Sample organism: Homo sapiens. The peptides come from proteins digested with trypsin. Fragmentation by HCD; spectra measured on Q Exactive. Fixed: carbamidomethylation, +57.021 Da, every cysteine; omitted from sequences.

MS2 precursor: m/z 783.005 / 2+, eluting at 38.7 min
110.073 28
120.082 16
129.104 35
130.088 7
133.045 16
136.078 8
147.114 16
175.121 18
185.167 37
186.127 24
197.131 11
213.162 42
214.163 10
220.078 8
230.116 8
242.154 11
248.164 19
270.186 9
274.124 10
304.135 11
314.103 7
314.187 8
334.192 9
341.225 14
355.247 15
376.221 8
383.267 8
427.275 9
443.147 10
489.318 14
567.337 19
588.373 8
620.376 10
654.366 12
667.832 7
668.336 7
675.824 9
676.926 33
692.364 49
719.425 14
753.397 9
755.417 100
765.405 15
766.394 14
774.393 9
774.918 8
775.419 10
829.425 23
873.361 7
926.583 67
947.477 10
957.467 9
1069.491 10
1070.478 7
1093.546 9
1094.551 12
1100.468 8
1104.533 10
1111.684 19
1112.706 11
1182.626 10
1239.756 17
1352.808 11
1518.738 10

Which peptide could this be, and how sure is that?
VIIGAGKPAAVVLQTK
Confidence in the match: 0.99

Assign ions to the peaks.
926.583 is y9, 213.162 is b2, 185.167 is a2, 129.104 is y1-H2O, 676.926 is y14(2+), 1111.684 is y11, 248.164 is y2, 1239.756 is y13, 147.114 is y1, 489.318 is b11(2+), 1352.808 is y14, 242.154 is internal IGA, 620.376 is y13(2+), 270.186 is internal AVV, 383.267 is b4, 314.187 is internal GAGK, 376.221 is y3, 588.373 is y5, 130.088 is y1-NH3

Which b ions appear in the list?
b2, b4 and b11.

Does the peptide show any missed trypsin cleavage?
No missed cleavages.

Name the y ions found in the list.
y1, y2, y3, y5, y9, y11, y13 and y14.

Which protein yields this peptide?
Neutral alpha-glucosidase AB (GANAB, Q14697), residues 893 to 908.